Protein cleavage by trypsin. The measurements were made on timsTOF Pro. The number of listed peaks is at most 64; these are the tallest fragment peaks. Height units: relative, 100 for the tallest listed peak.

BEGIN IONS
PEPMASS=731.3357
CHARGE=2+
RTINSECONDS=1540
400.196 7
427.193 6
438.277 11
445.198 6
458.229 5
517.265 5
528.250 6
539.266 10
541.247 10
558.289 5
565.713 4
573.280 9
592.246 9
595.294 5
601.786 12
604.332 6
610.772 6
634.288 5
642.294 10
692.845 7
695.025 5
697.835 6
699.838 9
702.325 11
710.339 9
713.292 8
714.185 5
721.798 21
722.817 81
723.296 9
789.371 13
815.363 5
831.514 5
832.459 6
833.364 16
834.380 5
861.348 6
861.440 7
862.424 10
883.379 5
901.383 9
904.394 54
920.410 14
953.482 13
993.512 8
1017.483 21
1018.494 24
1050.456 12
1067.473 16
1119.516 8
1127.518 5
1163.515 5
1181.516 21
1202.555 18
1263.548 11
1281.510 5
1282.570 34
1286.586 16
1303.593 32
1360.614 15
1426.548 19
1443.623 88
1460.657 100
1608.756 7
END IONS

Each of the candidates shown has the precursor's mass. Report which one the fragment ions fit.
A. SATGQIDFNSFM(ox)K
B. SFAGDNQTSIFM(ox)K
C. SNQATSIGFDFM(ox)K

Chosen: A (SATGQIDFNSFM(ox)K). Matched fragment ions of the b and y series: 10 for A, 1 for B and 0 for C.

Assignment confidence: 99%
Assignments: 528.250 -> y4, 642.294 -> y5, 789.371 -> y6, 904.394 -> y7, 1017.483 -> y8, 1202.555 -> y10, 601.786 -> y10++, 1303.593 -> y11, 445.198 -> b5, 558.289 -> b6, 953.482 -> y8-CH4SO, 1127.518 -> y9-H2O, 1286.586 -> y11-NH3, 427.193 -> b5-H2O, 722.817 -> p-NH3++, 1018.494 -> y8 isotope